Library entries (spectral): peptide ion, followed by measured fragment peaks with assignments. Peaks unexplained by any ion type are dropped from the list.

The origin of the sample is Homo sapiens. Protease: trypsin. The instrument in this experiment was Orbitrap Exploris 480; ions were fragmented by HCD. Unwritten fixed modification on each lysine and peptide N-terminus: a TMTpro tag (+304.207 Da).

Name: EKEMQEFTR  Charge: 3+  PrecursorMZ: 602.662
<pre>
175.119,9999 (y1)
305.215,4669 (intact tag)
811.376,4273 (y6)
423.235,4082 (y3)
120.081,3756 (F immonium)
158.093,2432 (y1-NH3)
498.304,2418 (b3²⁺)
434.257,2253 (b1)
692.373,1779 (b6²⁺)
112.087,1505 (R-NH3 immonium)
680.335,1389 (y5)
259.140,1378 (y2-NH3)
563.824,1369 (b4²⁺)
</pre>
Confidence: 0.99

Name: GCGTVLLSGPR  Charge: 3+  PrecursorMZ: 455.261
<pre>
416.225,9999 (y4)
623.314,9442 (b4)
529.309,8305 (y5)
175.119,5968 (y1)
255.145,5521 (y2-NH3)
722.383,5207 (b5)
642.393,4976 (y6)
605.303,4513 (b4-H2O)
305.215,4451 (intact tag)
595.319,3733 (a4)
522.267,3278 (b3)
362.235,2496 (b1)
694.386,2329 (a5)
158.092,2108 (y1-NH3)
312.167,2086 (y3-NH3)
329.193,2059 (y3)
112.087,1583 (R-NH3 immonium)
399.199,1530 (y4-NH3)
</pre>
Confidence: 0.99

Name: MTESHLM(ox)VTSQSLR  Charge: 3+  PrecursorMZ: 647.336
<pre>
110.071,9999 (H immonium)
305.214,2885 (intact tag)
753.377,2749 (b4)
175.119,2609 (y1)
873.478,2340 (y8-CH4SO)
666.344,1797 (b3)
986.562,1695 (y9-CH4SO)
436.256,1245 (b1)
790.442,1014 (y7)
691.374,992 (y6)
445.722,854 (b5²⁺)
590.326,841 (y5)
158.093,813 (y1-NH3)
358.210,782 (y3-NH3)
735.367,687 (b4-H2O)
638.348,680 (a3)
</pre>
Confidence: 0.99